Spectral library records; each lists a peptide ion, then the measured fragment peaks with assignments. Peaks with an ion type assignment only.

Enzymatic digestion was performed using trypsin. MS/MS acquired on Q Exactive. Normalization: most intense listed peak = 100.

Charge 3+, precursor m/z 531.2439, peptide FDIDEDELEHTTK
MZ = 120.081 int = 100 ann = F immonium; MZ = 129.102 int = 36 ann = y1-H2O; MZ = 130.086 int = 7 ann = y1-NH3
MZ = 147.113 int = 8 ann = y1; MZ = 201.123 int = 43 ann = DI-CO internal; MZ = 217.080 int = 9 ann = DE-CO internal
MZ = 229.118 int = 14 ann = DI internal; MZ = 235.107 int = 17 ann = a2; MZ = 239.114 int = 6 ann = HT internal
MZ = 245.077 int = 17 ann = DE internal; MZ = 248.161 int = 5 ann = y2; MZ = 263.102 int = 13 ann = b2
MZ = 267.108 int = 5 ann = EH internal; MZ = 349.208 int = 9 ann = y3; MZ = 360.104 int = 8 ann = DED internal
MZ = 468.258 int = 6 ann = y4-H2O; MZ = 486.267 int = 11 ann = y4; MZ = 615.310 int = 8 ann = y5
MZ = 728.396 int = 7 ann = y6; MZ = 857.440 int = 4 ann = y7; MZ = 972.465 int = 6 ann = y8
MZ = 1216.524 int = 6 ann = y10
Confidence: secure

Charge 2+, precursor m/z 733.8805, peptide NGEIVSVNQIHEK
MZ = 129.102 int = 100 ann = y1-H2O; MZ = 130.086 int = 8 ann = y1-NH3; MZ = 147.113 int = 11 ann = y1
MZ = 172.072 int = 32 ann = b2; MZ = 284.088 int = 8 ann = b3-NH3; MZ = 301.114 int = 51 ann = b3
MZ = 413.216 int = 19 ann = y3; MZ = 414.203 int = 8 ann = b4; MZ = 768.398 int = 7 ann = y6
MZ = 954.502 int = 18 ann = y8; MZ = 1053.571 int = 13 ann = y9
Confidence: secure

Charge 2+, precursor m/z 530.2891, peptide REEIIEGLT
MZ = 120.066 int = 26 ann = y1; MZ = 143.118 int = 18 ann = GL-CO internal; MZ = 159.076 int = 7 ann = EG-CO internal
MZ = 171.113 int = 8 ann = GL internal; MZ = 187.071 int = 15 ann = EG internal; MZ = 215.139 int = 25 ann = y2-H2O
MZ = 243.133 int = 10 ann = EI internal; MZ = 272.160 int = 18 ann = y3-H2O; MZ = 286.149 int = 6 ann = b2
MZ = 398.163 int = 8 ann = b3-NH3; MZ = 415.193 int = 24 ann = b3; MZ = 500.284 int = 10 ann = a4
MZ = 528.278 int = 50 ann = b4; MZ = 613.368 int = 18 ann = a5; MZ = 641.363 int = 37 ann = b5
MZ = 742.411 int = 19 ann = a6; MZ = 770.404 int = 30 ann = b6; MZ = 799.432 int = 26 ann = a7
MZ = 810.401 int = 6 ann = b7-NH3; MZ = 827.425 int = 100 ann = b7; MZ = 912.515 int = 34 ann = a8
MZ = 940.505 int = 8 ann = b8
Confidence: secure

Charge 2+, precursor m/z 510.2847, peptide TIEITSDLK
MZ = 129.102 int = 23 ann = y1-H2O; MZ = 130.086 int = 4 ann = y1-NH3; MZ = 147.113 int = 9 ann = y1
MZ = 187.144 int = 100 ann = a2; MZ = 197.129 int = 6 ann = b2-H2O; MZ = 201.124 int = 6 ann = DL-CO internal
MZ = 215.139 int = 26 ann = b2; MZ = 225.122 int = 2 ann = IE-H2O internal; MZ = 229.117 int = 3 ann = DL internal
MZ = 242.186 int = 4 ann = y2-H2O; MZ = 243.134 int = 8 ann = IE internal; MZ = 260.197 int = 20 ann = y2
MZ = 286.104 int = 6 ann = TSD-H2O internal; MZ = 304.114 int = 11 ann = TSD internal; MZ = 326.171 int = 10 ann = b3-H2O
MZ = 344.181 int = 4 ann = b3; MZ = 375.226 int = 4 ann = y3; MZ = 417.198 int = 4 ann = ITSD internal
MZ = 462.257 int = 7 ann = y4; MZ = 563.304 int = 12 ann = y5; MZ = 676.389 int = 8 ann = y6
MZ = 787.421 int = 5 ann = y7-H2O; MZ = 805.430 int = 15 ann = y7
Confidence: secure

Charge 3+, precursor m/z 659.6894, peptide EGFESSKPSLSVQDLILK
MZ = 120.081 int = 100 ann = F immonium; MZ = 129.102 int = 67 ann = y1-H2O; MZ = 130.086 int = 8 ann = y1-NH3
MZ = 147.113 int = 12 ann = y1; MZ = 159.113 int = 10 ann = SV-CO internal; MZ = 169.061 int = 12 ann = b2-H2O
MZ = 185.092 int = 6 ann = PS internal; MZ = 187.072 int = 13 ann = b2; MZ = 187.107 int = 6 ann = SV internal
MZ = 201.123 int = 12 ann = SL internal; MZ = 216.134 int = 14 ann = SK internal; MZ = 229.118 int = 9 ann = DL internal
MZ = 244.093 int = 12 ann = QD internal; MZ = 249.123 int = 6 ann = FE-CO internal; MZ = 260.197 int = 20 ann = y2
MZ = 277.118 int = 18 ann = FE internal; MZ = 316.127 int = 8 ann = b3-H2O; MZ = 342.203 int = 7 ann = DLI internal
MZ = 343.161 int = 5 ann = VQD internal; MZ = 357.174 int = 15 ann = QDL internal; MZ = 373.281 int = 8 ann = y3
MZ = 430.192 int = 5 ann = SVQD internal; MZ = 445.172 int = 9 ann = b4-H2O; MZ = 470.261 int = 6 ann = QDLI internal
MZ = 486.365 int = 9 ann = y4; MZ = 601.392 int = 10 ann = y5; MZ = 712.430 int = 10 ann = y6-NH3
MZ = 729.453 int = 17 ann = y6; MZ = 828.527 int = 7 ann = y7; MZ = 915.558 int = 11 ann = y8
MZ = 1212.722 int = 15 ann = y11
Confidence: secure